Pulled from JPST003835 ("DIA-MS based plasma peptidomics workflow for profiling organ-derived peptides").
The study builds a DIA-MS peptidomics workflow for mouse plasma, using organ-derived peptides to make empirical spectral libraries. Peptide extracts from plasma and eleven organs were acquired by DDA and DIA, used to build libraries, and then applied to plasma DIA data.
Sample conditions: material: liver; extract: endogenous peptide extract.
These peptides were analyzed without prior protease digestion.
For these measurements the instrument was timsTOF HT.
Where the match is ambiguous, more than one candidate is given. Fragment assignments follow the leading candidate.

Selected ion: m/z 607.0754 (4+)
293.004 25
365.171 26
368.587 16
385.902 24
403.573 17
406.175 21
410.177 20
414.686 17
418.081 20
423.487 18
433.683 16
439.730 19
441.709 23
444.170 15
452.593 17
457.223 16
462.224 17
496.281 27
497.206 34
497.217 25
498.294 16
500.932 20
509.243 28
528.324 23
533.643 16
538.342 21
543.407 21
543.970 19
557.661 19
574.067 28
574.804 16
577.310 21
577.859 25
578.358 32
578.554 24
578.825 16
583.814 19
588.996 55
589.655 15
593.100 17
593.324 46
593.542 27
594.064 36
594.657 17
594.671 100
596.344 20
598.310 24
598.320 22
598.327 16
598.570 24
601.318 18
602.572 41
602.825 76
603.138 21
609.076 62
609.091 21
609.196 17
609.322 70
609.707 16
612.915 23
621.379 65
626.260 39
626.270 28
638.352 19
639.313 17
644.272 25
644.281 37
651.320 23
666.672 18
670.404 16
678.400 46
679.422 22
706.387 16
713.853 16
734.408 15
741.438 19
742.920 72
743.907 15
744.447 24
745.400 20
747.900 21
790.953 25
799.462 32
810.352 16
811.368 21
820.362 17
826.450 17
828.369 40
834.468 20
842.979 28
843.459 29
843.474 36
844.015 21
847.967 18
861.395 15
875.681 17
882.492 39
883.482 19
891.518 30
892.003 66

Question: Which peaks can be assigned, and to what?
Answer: y(8)^2 at 528.324; y(9)^2 +V at 577.859; y(10)^2 +S at 621.379; y(11)^2 +N at 678.400; y(11)^3 at 452.593; y(12)^2 +E at 742.920; y(13)^2 +L at 799.462; y(14)^2 +S at 842.979; y(15)^2 +P at 891.518; y(15)^3 at 594.671; b(4) at 410.177; b(5) +S at 497.206; b(6) +F at 644.281; b(8) +PS at 828.369; b(8)^2 at 414.686; y(12)-17^2 at 734.408; y(13)-17^2 at 790.953; y(14)-17^2 at 834.468; y(15)-18^2 at 882.492; b(6)-18 at 626.270; b(8)-18 at 810.352; b(8)-17^2 at 406.175; b(9)-18^2 at 462.224; precursor-18^4 at 602.572; precursor-17^4 at 602.825; y(9)^2+i at 578.358; y(14)^2+i at 843.474

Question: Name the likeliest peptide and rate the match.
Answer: GHTNSFPSLENSVKPRKQRKD
How sure: confident, 99%
Next best: nothing close

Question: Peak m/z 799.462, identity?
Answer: The annotation at m/z 799.462 is y(13)^2, which stands for the last 13 residues (LENSVKPRKQRKD), charge 2+.

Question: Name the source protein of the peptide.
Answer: Very long chain fatty acid elongase 5 (Elovl5, Q8BHI7), residues 279 to 299.